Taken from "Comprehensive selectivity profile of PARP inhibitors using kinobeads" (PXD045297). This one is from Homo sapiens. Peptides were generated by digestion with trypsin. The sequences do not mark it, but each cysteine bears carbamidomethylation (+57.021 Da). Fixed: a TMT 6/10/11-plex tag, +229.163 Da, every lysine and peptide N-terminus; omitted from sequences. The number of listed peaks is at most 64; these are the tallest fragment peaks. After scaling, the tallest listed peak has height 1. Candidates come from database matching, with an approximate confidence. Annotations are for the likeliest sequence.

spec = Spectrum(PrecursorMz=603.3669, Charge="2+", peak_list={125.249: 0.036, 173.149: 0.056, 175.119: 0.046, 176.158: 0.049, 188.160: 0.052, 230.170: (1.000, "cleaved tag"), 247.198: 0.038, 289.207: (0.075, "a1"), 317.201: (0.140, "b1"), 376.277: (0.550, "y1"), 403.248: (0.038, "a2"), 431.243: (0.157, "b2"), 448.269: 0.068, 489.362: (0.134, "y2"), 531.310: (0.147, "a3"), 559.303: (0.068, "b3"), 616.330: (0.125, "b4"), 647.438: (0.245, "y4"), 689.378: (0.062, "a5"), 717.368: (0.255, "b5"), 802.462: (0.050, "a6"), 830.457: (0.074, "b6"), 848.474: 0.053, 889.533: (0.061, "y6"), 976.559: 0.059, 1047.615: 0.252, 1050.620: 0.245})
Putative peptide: SNQGTIK
Est. probability: 0.99
Molecular formula: C46[13C]8H94N12[15N]2O16; Calculated mass: 1204.7181 Da; Error: +0.9 ppm; Intensity explained: 77%; Backbone bonds with an ion: 6 of 6; Observed mass: 1204.719 Da; Termini: one end was not made by the enzyme; Stretches of unproven order: none